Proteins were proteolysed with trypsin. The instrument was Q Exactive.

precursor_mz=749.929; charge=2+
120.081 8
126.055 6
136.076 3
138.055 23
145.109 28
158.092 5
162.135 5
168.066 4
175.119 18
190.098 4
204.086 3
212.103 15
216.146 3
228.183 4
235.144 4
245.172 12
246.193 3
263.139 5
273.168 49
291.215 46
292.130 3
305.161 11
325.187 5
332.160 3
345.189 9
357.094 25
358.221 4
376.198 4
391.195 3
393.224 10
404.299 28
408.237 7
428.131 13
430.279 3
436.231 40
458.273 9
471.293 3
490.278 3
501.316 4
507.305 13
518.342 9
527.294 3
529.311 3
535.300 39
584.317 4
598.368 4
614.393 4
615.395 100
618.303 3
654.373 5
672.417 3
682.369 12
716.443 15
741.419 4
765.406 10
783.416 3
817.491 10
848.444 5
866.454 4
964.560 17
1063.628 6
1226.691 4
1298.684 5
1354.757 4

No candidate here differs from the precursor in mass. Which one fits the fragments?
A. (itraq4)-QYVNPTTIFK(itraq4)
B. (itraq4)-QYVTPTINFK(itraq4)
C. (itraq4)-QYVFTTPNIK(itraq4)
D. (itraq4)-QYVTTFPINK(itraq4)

Option C: (itraq4)-QYVFTTPNIK(itraq4). Count of matched b and y ions: 7 for A, 7 for B, 14 for C and 9 for D.

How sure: 99%
Assigned peaks:
291.22 y1 +K(itraq4)
404.30 y2 +I
518.34 y3 +N
615.40 y4 +P
716.44 y5 +T
817.49 y6 +T
964.56 y7 +F
1063.63 y8 +V
1226.69 y9 +Y
273.17 b1 +(itraq4)-Q
436.23 b2 +Y
535.30 b3 +V
682.37 b4 +F
783.42 b5 +T
501.32 y3-NH3
598.37 y4-NH3
765.41 b5-H2O
866.45 b6-H2O
245.17 a1
408.24 a2
507.31 a3
654.37 a4
741.42 parent-NH3^2
212.10 PN internal
235.14 YV-CO internal
263.14 YV internal
325.19 PNI internal
120.08 imm. F
136.08 imm. Y
145.11 tag ion